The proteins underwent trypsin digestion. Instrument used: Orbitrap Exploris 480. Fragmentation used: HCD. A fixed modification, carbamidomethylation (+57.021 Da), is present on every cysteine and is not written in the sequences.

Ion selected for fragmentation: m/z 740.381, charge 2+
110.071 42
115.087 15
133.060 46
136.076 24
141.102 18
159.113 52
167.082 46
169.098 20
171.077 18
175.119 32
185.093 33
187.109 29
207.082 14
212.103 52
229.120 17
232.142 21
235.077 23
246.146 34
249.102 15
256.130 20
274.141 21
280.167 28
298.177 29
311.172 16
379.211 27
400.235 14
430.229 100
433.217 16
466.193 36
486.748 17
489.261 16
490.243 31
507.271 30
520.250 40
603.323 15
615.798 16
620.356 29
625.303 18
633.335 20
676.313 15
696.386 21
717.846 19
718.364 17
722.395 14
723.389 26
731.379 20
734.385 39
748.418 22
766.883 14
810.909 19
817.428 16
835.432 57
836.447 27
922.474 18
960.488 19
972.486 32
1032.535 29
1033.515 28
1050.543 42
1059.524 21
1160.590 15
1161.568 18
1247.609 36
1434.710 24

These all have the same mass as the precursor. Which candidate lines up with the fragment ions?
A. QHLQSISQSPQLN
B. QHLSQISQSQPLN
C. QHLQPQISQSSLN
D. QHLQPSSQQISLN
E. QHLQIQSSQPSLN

QHLQIQSSQPSLN, labeled E.

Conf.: very strong
Fragment matches:
* 430.229 = y4
* 835.432 = b7
* 133.060 = y1
* 110.071 = immonium H
* 1050.543 = b9
* 246.146 = y2
* 490.243 = b4-NH3
* 507.271 = b4
* 1032.535 = b9-H2O
* 298.177 = int PSL
* 620.356 = b5
* 1033.515 = b9-NH3
* 280.167 = int PSL-H2O
* 379.211 = b3
* 748.418 = b6
* 731.379 = prec-H2O++
* 922.474 = b8
* 229.120 = y2-NH3
* 489.261 = b4-H2O
* 817.428 = b7-H2O
* 249.102 = b2-NH3
* 603.323 = b5-NH3